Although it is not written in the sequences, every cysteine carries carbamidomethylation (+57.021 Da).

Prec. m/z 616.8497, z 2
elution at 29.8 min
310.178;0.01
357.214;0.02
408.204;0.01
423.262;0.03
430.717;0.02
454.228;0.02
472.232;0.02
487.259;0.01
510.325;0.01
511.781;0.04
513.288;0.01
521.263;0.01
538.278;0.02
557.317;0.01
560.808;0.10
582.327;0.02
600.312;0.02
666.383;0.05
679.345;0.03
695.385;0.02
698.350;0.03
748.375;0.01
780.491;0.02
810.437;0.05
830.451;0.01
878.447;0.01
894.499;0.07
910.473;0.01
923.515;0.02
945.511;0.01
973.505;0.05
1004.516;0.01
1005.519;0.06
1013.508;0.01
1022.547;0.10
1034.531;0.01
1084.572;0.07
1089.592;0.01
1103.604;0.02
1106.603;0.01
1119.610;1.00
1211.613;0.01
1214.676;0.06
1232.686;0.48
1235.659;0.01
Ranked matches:
1. IPQDLKDLYK [99%]
PTMs: none
Molecular formula: C57H93N13O17
Calculated monoisotopic mass: 1231.6812 Da
Mass error: +2.9 ppm
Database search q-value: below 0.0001
Ion assignments: y_2 310.178; y_3 423.262; y_4 538.278; y_5 666.383; y_7 894.499; y_8 1022.547; y_8^2+ 511.781; y_9 1119.610; b_4 454.228; b_7 810.437; b_8 923.515; y_4-17 521.263; y_8-17 1005.519; precursor 1232.686; int. DLK 357.214; int. PQDLK 582.327

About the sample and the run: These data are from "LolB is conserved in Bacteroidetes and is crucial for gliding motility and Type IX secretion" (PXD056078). The sample was sourced from Flavobacterium johnsoniae. Protease used: trypsin. Spectra from timsTOF Pro.